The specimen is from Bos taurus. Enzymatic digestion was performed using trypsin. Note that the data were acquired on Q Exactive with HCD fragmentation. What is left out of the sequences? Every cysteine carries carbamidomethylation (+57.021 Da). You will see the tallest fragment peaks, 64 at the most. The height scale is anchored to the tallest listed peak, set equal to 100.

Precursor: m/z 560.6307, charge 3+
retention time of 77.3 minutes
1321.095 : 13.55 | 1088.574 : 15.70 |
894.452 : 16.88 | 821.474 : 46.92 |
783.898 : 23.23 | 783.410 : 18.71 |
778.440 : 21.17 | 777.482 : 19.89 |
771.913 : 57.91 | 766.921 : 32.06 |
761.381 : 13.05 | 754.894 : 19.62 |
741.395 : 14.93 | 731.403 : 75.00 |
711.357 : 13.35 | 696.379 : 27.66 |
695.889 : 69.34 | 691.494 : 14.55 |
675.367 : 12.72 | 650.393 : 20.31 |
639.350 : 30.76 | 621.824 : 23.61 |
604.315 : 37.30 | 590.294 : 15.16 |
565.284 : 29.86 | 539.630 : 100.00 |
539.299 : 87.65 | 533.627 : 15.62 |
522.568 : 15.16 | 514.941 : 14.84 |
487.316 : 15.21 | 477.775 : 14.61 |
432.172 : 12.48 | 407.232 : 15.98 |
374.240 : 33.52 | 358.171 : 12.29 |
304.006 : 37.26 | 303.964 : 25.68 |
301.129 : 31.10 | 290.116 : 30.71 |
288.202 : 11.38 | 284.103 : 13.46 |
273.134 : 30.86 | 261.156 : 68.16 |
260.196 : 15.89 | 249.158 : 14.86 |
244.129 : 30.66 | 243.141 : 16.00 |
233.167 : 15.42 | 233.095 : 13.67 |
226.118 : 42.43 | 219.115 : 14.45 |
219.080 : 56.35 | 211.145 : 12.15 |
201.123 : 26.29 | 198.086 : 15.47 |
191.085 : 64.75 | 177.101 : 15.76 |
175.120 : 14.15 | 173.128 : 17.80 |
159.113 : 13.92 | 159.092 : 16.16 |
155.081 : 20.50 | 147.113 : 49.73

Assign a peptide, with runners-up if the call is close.
1. M[Oxidation]AALDREVQYLLNK | 99%

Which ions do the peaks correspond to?
ion	m/z
y1 +K	147.113
y2 +N	261.156
y3 +L	374.240
y4 +L	487.316
y5 +Y	650.393
y6 +Q	778.440
y10++	639.350
y11++ +L	695.889
y12++ +A	731.403
y13++ +A	766.921
b2 +M[Oxidation]A	219.080
b3 +A	290.116
y2-NH3	244.129
b2-CH4SO	155.081
b3-CH4SO	226.118
a2	191.085
parent-CH4SO+++	539.299
parent-CH4SO+++ M+1	539.630

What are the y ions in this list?
y1, y2, y3, y4, y5, y6, y10, y11, y12 and y13.

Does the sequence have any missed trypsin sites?
The number of missed sites is 1: after R6.

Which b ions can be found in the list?
b2 and b3.